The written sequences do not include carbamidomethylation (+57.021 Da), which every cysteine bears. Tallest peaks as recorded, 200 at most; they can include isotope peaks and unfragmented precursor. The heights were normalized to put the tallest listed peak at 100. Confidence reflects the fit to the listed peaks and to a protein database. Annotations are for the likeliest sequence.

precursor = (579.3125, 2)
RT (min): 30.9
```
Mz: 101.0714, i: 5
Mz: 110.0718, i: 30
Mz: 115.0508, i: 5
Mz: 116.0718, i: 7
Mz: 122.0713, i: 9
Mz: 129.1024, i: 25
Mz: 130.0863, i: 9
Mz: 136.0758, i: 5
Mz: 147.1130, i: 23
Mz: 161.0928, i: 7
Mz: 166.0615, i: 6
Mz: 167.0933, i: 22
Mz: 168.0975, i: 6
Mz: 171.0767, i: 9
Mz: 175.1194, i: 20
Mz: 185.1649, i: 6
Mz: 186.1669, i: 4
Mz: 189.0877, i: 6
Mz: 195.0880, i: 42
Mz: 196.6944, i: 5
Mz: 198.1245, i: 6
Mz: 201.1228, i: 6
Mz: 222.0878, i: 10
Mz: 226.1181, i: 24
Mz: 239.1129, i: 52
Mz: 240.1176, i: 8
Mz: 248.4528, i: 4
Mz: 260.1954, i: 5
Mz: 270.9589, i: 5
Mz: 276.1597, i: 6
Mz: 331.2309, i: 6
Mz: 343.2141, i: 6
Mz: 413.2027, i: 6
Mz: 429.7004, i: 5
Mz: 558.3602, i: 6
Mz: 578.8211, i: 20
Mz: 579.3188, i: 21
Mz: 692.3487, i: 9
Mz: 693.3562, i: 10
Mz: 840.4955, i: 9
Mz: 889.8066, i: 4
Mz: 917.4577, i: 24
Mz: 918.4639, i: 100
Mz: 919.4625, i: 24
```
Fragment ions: y1 = 147.1130 | y2 = 260.1954 | y3 = 331.2309 | y6 = 558.3602 | y9 = 840.4955 | b2 = 189.0877 | y1-H2O = 129.1024 | y1-NH3 = 130.0863 | b2-H2O = 171.0767 | a2 = 161.0928 | Q immonium = 101.0714
First choice: STEGPQGAVAIK
Assignment confidence: 90%
Modified residues: none
Calculated mass: 1156.6088 Da
Explained intensity: 18%
Bond coverage: 6 of 11
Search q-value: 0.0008
Source protein: Proton-coupled amino acid transporter 2 (SLC36A2, Q495M3)
Protein positions: 6-17
Observed mass: 1156.610 Da
Stretches of unproven order: S1-T2, G4-Q6, G7-V9

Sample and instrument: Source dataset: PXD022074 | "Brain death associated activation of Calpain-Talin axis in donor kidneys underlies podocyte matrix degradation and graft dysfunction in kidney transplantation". organism=Homo sapiens. Sample details: run type: fraction series; material: kidney cortex biopsy, pooled; fraction: gel slice 06. The sample was digested using trypsin. Acquisition instrument: Q Exactive HF.